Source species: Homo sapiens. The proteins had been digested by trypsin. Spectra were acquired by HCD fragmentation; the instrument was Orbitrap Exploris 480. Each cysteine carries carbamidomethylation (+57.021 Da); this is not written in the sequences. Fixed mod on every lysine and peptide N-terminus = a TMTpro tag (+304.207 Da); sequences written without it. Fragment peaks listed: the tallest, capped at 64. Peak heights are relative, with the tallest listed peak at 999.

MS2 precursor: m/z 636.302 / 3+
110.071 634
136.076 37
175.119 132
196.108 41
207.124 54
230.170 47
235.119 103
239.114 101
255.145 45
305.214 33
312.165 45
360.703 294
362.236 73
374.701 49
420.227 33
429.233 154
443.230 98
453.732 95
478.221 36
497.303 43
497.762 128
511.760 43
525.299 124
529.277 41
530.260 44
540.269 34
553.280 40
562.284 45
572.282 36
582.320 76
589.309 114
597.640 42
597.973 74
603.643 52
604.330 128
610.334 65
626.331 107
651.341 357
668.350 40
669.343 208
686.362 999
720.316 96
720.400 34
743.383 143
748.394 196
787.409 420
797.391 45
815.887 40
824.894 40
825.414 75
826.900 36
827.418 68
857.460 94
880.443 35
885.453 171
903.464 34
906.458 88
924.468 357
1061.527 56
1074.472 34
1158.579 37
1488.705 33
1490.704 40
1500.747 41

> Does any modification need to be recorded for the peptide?
Yes. The peptide carries the following: phosphorylation on S4.

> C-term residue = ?
Arginine, written R.

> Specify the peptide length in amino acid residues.
It has 14 residues.

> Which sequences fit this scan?
GYGS[Phospho]PHHTPPYGPR (high)

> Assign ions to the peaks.
110.071: immonium H; 136.076: immonium Y; 175.119: y1; 207.124: internal-PH-CO; 235.119: internal-PH; 239.114: internal-HT; 255.145: y2-NH3; 305.214: whole tag; 312.165: y3-NH3; 362.236: b1; 443.230: b6-H3PO4²⁺; 453.732: y8-H2O²⁺; 497.303: a2; 511.760: b7-H3PO4²⁺; 525.299: b2; 562.284: b8-H3PO4²⁺; 572.282: y5-NH3; 582.320: b3; 589.309: y5; 603.643: p-H3PO4³⁺; 651.341: b4-H3PO4; 686.362: y6; 748.394: b5-H3PO4; 787.409: y7; 885.453: b6-H3PO4; 906.458: y8-H2O; 924.468: y8; 1061.527: y9; 1158.579: y10

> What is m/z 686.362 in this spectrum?
What appears at m/z 686.362 is y6, namely the last 6 residues (PPYGPR), charge 1+.

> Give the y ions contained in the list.
y1, y5, y6, y7, y8, y9 and y10.

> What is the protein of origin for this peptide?
M-phase-specific PLK1-interacting protein (MPLKIP, Q8TAP9), residues 44 to 57.